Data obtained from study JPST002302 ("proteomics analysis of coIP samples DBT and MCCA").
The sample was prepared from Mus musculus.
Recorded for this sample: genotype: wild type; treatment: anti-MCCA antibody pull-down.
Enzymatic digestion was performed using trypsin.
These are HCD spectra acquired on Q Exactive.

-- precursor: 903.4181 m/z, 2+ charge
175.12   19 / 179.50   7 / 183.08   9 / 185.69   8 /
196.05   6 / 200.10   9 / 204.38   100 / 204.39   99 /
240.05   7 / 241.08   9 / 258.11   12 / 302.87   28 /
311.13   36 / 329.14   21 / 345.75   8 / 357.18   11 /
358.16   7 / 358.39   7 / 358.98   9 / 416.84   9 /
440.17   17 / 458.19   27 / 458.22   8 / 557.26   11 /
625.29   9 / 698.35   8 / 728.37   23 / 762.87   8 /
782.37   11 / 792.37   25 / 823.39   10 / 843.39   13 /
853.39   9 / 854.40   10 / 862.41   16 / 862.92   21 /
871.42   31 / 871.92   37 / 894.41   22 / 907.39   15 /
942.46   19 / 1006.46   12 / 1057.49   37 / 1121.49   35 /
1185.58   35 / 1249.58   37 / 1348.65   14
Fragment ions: 1057.49 -> y9-CH4SO, 871.92 -> prec-CH4SO^2+ isotope, 1249.58 -> y10, 311.13 -> b3-H2O, 1185.58 -> y10-CH4SO, 1121.49 -> y9, 871.42 -> prec-CH4SO^2+, 458.19 -> b4, 792.37 -> y6, 728.37 -> y6-CH4SO, 894.41 -> prec-H2O^2+, 329.14 -> b3, 942.46 -> y8-CH4SO, 175.12 -> y1, 440.17 -> b4-H2O, 907.39 -> y7, 1348.65 -> y11, 843.39 -> y7-CH4SO, 1006.46 -> y8, 782.37 -> b7-H2O, 357.18 -> int(QEV), 557.26 -> b5, 625.29 -> y10^2+, 183.08 -> b2-H2O, 458.22 -> int(KDVD)
Hits:
* EAQEVKDVDQNLM[Oxidation]DR (confidence 99%)
Elemental formula: C72H120N22O30S | Matched intensity: 57% | Bond coverage: 8 of 14 | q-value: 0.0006 | Source protein: Laminin subunit gamma-1 (Lamc1, P02468) | Position in protein: 1086-1100